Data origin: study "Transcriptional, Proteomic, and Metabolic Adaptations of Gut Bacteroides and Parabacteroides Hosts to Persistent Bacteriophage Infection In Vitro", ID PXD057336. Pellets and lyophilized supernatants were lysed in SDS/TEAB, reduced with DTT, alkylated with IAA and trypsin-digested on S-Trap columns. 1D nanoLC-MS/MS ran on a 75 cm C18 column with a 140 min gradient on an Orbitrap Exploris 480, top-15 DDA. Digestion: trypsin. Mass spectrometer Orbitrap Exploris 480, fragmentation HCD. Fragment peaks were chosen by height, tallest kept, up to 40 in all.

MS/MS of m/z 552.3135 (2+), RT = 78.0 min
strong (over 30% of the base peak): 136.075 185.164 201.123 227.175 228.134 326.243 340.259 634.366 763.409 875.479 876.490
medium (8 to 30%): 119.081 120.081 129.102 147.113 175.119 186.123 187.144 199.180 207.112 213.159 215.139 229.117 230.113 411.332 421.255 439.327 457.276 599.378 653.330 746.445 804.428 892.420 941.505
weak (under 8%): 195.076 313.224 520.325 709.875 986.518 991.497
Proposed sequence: GGLIENVFVR (prob. 99%)
Chemical formula: C50H82N14O14
Mass error: -0.9 ppm
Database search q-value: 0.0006
Measured neutral mass: 1102.612 Da
Peak labels: [(120.081, "immonium F"), (175.119, "y1"), (228.134, "b3"), (421.255, "y3"), (520.325, "y4"), (634.366, "y5"), (763.409, "y6"), (876.490, "y7")]